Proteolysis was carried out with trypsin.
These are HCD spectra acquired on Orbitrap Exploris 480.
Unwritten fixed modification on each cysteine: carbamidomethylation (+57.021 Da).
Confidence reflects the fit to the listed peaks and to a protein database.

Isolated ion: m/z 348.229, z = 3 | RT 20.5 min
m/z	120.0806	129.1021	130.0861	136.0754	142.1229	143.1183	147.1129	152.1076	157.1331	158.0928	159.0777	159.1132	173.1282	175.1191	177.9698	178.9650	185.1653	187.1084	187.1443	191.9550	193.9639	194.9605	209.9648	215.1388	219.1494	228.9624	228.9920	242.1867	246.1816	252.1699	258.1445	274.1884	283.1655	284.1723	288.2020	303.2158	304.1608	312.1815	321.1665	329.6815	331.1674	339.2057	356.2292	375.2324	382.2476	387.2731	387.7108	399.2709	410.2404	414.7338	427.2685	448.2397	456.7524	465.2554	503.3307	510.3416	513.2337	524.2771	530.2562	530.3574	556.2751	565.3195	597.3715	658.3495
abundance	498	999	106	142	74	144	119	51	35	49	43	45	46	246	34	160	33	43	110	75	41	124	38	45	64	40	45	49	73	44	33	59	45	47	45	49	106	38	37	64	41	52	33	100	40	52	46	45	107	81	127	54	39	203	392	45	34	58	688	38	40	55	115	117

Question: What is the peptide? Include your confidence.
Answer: KLNAISLRK
Probability correct: 99%

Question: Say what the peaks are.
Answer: 129.10 -> y1-H2O, 130.09 -> y1-NH3, 147.11 -> y1, 152.11 -> y2^2, 242.19 -> b2, 252.17 -> y4^2, 303.22 -> y2, 339.21 -> b3-NH3, 356.23 -> b3, 399.27 -> y3-NH3, 410.24 -> b4-NH3, 427.27 -> b4, 503.33 -> y4